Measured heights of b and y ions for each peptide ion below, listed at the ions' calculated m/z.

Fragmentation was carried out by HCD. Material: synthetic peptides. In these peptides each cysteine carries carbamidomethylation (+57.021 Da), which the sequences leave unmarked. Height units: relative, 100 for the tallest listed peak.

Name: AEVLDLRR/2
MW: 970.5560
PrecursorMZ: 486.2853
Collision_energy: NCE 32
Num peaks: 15
175.12 57 y1
201.09 99 b2
280.17 7 y4^2
300.16 35 b3
331.22 4 y2
336.71 17 y5^2
386.25 100 y6^2
413.24 5 b4
444.30 34 y3
450.77 25 y7^2
528.27 7 b5
559.33 22 y4
672.42 20 y5
771.48 9 y6
797.45 16 b7

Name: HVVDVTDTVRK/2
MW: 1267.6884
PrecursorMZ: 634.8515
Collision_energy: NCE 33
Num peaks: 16
147.11 3 y1
237.13 90 b2
336.20 10 b3
451.23 9 b4
503.33 14 y4
516.79 1 y9^2
550.30 5 b5
561.80 3 b10^2
566.32 4 y10^2
618.36 3 y5
719.40 12 y6
766.37 4 b7
818.47 19 y7
933.50 26 y8
1032.57 100 y9
1131.64 21 y10

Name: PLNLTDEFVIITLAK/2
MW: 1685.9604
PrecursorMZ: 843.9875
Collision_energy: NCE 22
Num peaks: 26
147.11 6 y1
218.15 12 y2
325.19 47 b3
331.23 7 y3
432.28 32 y4
438.27 52 b4
539.32 29 b5
545.37 17 y5
654.35 21 b6
658.45 24 y6
738.92 13 y13^2
757.52 16 y7
783.39 14 b7
795.46 7 y14^2
904.59 25 y8
930.46 9 b8
1029.53 13 b9
1033.63 26 y9
1142.61 14 b10
1148.66 52 y10
1249.70 100 y11
1255.69 16 b11
1356.74 6 b12
1362.79 28 y12
1476.83 66 y13
1589.91 5 y14

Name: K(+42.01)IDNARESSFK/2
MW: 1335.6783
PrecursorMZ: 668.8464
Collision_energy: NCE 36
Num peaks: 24
147.11 36 y1
284.20 13 b2
294.18 21 y2
381.21 10 y3
399.22 11 b3
435.23 2 b7^2
468.25 11 y4
469.74 12 y8^2
478.74 5 b8^2
522.26 2 b9^2
527.25 2 y9^2
583.79 9 y10^2
584.30 5 b5
597.29 4 y5
740.40 7 b6
753.39 5 y6
824.43 10 y7
869.45 6 b7
938.47 36 y8
956.48 9 b8
1043.51 33 b9
1053.50 100 y9
1166.58 28 y10
1190.58 19 b10

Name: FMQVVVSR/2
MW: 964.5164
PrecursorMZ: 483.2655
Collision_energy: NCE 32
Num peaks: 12
175.12 15 y1
230.65 3 y4^2
262.15 12 y2
279.12 13 b2
361.22 20 y3
407.17 15 b3
409.73 2 y7^2
460.29 51 y4
506.24 3 b4
559.36 66 y5
687.41 100 y6
818.46 13 y7

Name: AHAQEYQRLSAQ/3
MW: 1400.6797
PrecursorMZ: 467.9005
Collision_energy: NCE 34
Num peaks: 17
147.08 42 y1
209.10 100 b2
218.11 8 y2
280.14 30 b3
408.20 13 b4
492.74 22 b8^2
537.24 20 b5
549.28 11 b9^2
561.78 1 y9^2
574.33 7 y5
592.79 19 b10^2
628.31 3 b11^2
700.30 3 b6
702.39 8 y6
828.36 1 b7
865.45 2 y7
994.50 1 y8

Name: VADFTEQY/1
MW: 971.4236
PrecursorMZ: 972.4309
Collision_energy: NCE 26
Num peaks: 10
171.11 11 b2
182.08 23 y1
286.14 100 b3
310.14 51 y2
433.21 18 b4
439.18 6 y3
534.26 30 b5
540.23 15 y4
663.30 31 b6
791.36 17 b7

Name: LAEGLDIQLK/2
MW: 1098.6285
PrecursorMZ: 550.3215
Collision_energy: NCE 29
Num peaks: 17
147.11 8 y1
185.13 73 b2
260.20 9 y2
314.17 9 b3
365.23 2 y6^2
371.19 2 b4
388.26 17 y3
458.26 3 y8^2
493.78 2 y9^2
501.34 21 y4
599.30 3 b6
616.37 33 y5
729.45 13 y6
786.47 65 y7
840.45 2 b8
915.51 100 y8
986.55 48 y9

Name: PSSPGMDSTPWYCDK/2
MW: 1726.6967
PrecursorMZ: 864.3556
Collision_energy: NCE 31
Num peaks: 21
147.11 8 y1
185.09 19 b2
262.14 11 y2
272.12 17 b3
422.17 31 y3
585.23 32 y4
672.27 5 b7
728.80 67 y12^2
771.31 8 y5
772.31 21 y13^2
860.35 3 b9
868.37 100 y6
969.41 16 y7
1056.45 28 y8
1143.48 2 b11
1171.47 26 y9
1302.51 10 y10
1359.53 23 y11
1456.59 40 y12
1543.62 5 y13
1630.65 3 y14

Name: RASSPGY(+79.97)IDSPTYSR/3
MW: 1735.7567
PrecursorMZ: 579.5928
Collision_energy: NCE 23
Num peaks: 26
175.12 2 y1
228.15 1 b2
262.15 8 y2
278.65 1 b6^2
312.16 54 y5^2
315.18 4 b3
355.68 19 y6^2
400.16 60 b7^2
402.21 27 b4
413.19 3 y7^2
425.21 8 y3
456.70 11 b8^2
469.73 4 y8^2
514.22 10 b9^2
526.26 13 y4
556.28 34 b6
557.73 13 b10^2
623.31 64 y5
668.28 6 y11^2
710.35 41 y6
799.31 100 b7
825.37 65 y7
912.40 17 b8
938.46 10 y8
1027.42 20 b9
1114.46 13 b10

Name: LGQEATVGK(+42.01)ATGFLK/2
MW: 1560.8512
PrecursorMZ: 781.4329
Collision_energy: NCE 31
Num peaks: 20
147.11 7 y1
171.11 6 b2
260.20 9 y2
299.17 26 b3
407.27 4 y3
428.21 12 b4
464.29 16 y4
499.25 6 b5
565.33 20 y5
600.30 4 b6
636.37 27 y6
699.37 5 b7
806.48 13 y7
863.50 100 y8
926.49 1 b9
962.57 46 y9
1063.61 62 y10
1134.65 45 y11
1263.69 29 y12
1448.77 3 y14

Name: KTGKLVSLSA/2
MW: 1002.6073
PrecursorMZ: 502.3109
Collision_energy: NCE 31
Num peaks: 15
177.09 100 y2
230.15 8 b2
290.17 10 y3
357.73 4 b7^2
377.20 5 y4
414.27 19 b8^2
415.27 7 b4
457.79 28 b9^2
528.35 8 b5
627.42 31 b6
714.45 24 b7
774.47 21 y8
827.53 49 b8
875.52 44 y9
914.57 5 b9

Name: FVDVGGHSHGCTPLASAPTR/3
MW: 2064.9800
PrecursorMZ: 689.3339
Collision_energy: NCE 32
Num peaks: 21
175.12 12 y1
247.14 24 b2
362.17 28 b3
373.22 6 y3
406.73 10 y8^2
444.26 5 y4
531.29 20 y5
602.33 31 y6
627.77 4 b12^2
677.83 4 y13^2
715.41 9 y7
746.36 3 y14^2
774.87 6 y15^2
803.38 42 y16^2
812.46 54 y8
852.92 31 y17^2
910.43 100 y18^2
959.96 10 y19^2
1130.56 29 y11
1267.62 13 y12
1354.65 9 y13

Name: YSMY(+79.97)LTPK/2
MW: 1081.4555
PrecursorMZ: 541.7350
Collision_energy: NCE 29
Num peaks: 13
147.11 5 y1
244.17 41 y2
251.10 26 b2
345.21 15 y3
416.69 19 y6^2
458.30 7 y4
460.20 12 y7^2
625.17 7 b4
701.33 33 y5
738.26 2 b5
832.37 79 y6
839.30 2 b6
919.40 100 y7